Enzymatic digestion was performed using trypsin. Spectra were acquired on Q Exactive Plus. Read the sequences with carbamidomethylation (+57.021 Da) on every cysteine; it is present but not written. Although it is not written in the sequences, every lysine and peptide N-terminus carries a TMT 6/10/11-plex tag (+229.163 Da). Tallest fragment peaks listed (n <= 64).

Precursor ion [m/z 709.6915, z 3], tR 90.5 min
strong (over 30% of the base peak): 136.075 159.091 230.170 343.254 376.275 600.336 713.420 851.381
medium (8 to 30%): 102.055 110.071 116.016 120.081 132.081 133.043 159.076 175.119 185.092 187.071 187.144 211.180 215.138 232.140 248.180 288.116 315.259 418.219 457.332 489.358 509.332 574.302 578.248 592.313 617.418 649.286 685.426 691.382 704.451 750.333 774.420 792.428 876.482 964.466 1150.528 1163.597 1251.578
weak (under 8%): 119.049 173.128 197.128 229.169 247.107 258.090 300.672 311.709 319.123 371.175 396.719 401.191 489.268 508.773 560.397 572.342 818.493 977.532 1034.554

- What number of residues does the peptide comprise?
  The peptide is 16 residues long.

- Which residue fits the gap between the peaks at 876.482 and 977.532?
  The gap equals 101.050 and corresponds to threonine (T), which has a residue mass of 101.048.

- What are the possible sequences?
  LPCLYTGEITTACWGR
Assignment confidence: 0.99

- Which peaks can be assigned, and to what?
  y1+ 175.119
y2+ 232.140
y3+ 418.219
y4+ 578.248
y5+ 649.286
y6+ 750.333
y7+ 851.381
y8+ 964.466
y10+ 1150.528
y11+ 1251.578
b1+ 343.254
b3+ 600.336
b4+ 713.420
b5+ 876.482
b6+ 977.532
b7+ 1034.554
b8+ 1163.597
y3-NH3+ 401.191
a1+ 315.259
a3+ 572.342
a4+ 685.426
int. TG 159.076
int. GE 187.071
int. IT-CO 187.144
int. IT-H2O 197.128
int. IT 215.138
int. PC 258.090
int. TGE 288.116
int. PCL 371.175
imm E 102.055
imm C(cam) 133.043
imm Y 136.075
imm W 159.091
intact tag 230.170

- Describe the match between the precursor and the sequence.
  Theory gives m/z 709.6903; the error is then +1.6 ppm.

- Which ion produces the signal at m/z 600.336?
  m/z 600.336 is labelled b3+, which refers to the first 3 residues (LPC), charge 1+.

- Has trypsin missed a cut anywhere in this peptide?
  No site was missed.

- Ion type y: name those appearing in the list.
  y1, y2, y3, y4, y5, y6, y7, y8, y10 and y11.